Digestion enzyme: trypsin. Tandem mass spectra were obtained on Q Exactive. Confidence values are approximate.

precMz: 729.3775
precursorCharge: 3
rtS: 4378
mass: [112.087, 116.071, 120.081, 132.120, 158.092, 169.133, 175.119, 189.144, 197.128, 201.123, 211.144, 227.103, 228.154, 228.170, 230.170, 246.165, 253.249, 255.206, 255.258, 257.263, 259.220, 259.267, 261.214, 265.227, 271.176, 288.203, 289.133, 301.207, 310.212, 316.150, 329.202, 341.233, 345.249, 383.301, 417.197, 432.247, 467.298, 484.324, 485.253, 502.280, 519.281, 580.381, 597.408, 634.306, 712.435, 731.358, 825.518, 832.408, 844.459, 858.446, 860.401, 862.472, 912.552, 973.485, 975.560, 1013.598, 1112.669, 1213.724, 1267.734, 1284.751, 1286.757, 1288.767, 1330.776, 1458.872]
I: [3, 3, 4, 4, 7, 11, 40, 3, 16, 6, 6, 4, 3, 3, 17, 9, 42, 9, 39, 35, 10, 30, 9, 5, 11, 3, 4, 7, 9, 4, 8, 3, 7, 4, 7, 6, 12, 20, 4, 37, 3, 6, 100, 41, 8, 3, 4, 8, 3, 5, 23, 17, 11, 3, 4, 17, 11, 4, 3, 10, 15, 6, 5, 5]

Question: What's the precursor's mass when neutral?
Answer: Neutral mass: 2185.111 Da; formula: (m/z − 1.00728) × 3.

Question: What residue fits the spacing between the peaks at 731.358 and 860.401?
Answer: Gap of 129.043 observed, consistent with residue mass 129.043 for glutamate (E).

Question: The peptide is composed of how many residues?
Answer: Residues: 17.

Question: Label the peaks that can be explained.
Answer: 175.119 [y1] | 502.280 [y4] | 858.446 [y7] | 301.207 [b1] | 432.247 [b2] | 519.281 [b3] | 634.306 [b4] | 731.358 [b5] | 860.401 [b6] | 973.485 [b7] | 158.092 [y1-NH3] | 289.133 [y2-NH3] | 485.253 [y4-NH3] | 832.408 [a6] | 112.087 [immonium R-NH3] | 230.170 [cleaved tag]

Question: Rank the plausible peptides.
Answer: [+229.1629]-AMSDPEIQNILQDPVMR
Assignment confidence: 99%

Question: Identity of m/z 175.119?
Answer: The annotation at m/z 175.119 is y1, which stands for the last residue (R), charge 1+.

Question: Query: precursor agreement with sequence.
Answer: Error in ppm: +1.5 (calculated m/z 729.3764).

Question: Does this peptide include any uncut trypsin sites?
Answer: Zero.

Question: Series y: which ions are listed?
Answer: y1, y4 and y7.